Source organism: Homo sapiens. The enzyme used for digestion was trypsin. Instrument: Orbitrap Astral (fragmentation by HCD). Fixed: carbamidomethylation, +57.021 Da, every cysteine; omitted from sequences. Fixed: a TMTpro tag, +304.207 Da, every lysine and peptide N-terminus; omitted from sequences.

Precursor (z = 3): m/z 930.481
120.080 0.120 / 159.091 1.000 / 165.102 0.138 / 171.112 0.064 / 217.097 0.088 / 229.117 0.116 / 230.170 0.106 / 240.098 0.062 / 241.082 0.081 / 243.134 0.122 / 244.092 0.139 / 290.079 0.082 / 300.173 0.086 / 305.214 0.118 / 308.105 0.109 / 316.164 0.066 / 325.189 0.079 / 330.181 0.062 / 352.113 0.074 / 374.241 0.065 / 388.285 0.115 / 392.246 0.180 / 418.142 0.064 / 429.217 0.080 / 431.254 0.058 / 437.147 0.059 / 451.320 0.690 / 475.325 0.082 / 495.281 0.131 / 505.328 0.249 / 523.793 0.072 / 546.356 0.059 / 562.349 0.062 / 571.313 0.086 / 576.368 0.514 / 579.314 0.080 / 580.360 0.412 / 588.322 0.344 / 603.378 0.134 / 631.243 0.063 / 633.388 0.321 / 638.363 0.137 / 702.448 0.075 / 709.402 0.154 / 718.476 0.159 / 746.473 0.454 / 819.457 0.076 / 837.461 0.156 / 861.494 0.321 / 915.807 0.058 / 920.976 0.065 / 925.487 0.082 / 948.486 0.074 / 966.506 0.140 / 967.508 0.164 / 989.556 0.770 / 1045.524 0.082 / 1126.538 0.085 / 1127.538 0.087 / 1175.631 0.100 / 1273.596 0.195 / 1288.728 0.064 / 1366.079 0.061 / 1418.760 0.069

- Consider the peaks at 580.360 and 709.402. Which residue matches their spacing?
  The residue mass of glutamate (E) is 129.043, which matches the gap of 129.042.

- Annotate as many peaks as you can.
  y(1) (451.320) | y(2) (580.360) | y(3) (709.402) | y(4) (837.461) | y(5) (966.506) | y(6) (1126.538) | y(7) (1273.596) | b(1) (392.246) | b(2) (505.328) | b(3) (576.368) | b(4) (633.388) | b(5) (746.473) | b(6) (861.494) | b(7) (989.556) | b(8) (1175.631) | b(9) (1288.728) | y(2)-H2O (562.349) | y(4)-H2O (819.457) | y(5)-H2O (948.486) | a(5) (718.476) | int(GI) (171.112) | int(ID) (229.117) | int(LE) (243.134) | int(DQ) (244.092) | int(CE) (290.079) | int(WL) (300.173) | int(FC) (308.105) | int(CEQ) (418.142) | int(FCE) (437.147) | F immonium (120.080) | W immonium (159.091) | tag ion (305.214) | y(5) 13C (967.508) | y(6) 13C (1127.538)

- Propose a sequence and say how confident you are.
  SIAGIDQWLEVFCEQEEK
Assignment confidence: firm, 99%